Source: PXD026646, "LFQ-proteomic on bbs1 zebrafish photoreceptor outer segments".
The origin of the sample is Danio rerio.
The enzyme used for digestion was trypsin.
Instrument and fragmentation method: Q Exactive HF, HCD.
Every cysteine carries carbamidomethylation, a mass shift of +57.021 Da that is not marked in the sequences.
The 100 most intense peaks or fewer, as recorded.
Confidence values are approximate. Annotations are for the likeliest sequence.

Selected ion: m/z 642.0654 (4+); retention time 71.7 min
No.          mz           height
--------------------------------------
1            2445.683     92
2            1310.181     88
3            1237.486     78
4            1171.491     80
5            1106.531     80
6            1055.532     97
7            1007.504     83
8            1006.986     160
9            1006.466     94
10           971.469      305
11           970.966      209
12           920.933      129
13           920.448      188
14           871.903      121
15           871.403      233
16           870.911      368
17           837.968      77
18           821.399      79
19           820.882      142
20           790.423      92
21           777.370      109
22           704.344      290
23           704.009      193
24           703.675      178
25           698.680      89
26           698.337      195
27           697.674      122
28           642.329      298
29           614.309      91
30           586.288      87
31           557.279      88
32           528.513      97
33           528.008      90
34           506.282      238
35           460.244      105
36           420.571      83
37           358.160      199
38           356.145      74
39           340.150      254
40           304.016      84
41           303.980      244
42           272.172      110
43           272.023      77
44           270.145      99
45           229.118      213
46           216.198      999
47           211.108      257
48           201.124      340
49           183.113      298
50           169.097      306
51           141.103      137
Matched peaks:
a2+: 201.124
b2-H2O+: 211.108
b2+: 229.118
PAT internal: 270.145
y2+: 272.172
b3-H2O+: 340.150
b3+: 358.160
y4+: 506.282
y10++: 586.288
y19+++: 703.675
y19+++ isotope: 704.009
y19+++ 2nd isotope: 704.344
y7+: 790.423
y15++: 870.911
y16++: 920.448
y17++: 970.966
y17++ isotope: 971.469
Plausible peptides:
  EVEVPATVTSFSFHEDGVQPHPR | 0.99
Mods: none; Elemental formula: C114H169N31O37; Calculated mass: 2564.2296 Da; Error: +1.1 ppm; Share of listed intensity explained: 41%; Backbone bonds with an ion: 10 of 22; Protein match: Adducin 2 (beta) (add2, F1QTE3); Protein's organism: Danio rerio; Measured neutral mass: 2564.232 Da; Residues whose order the peaks leave open: E1-V2, P5-A6, T9-F13, H14-D16, G17-Q19, P20-H21, P22-R23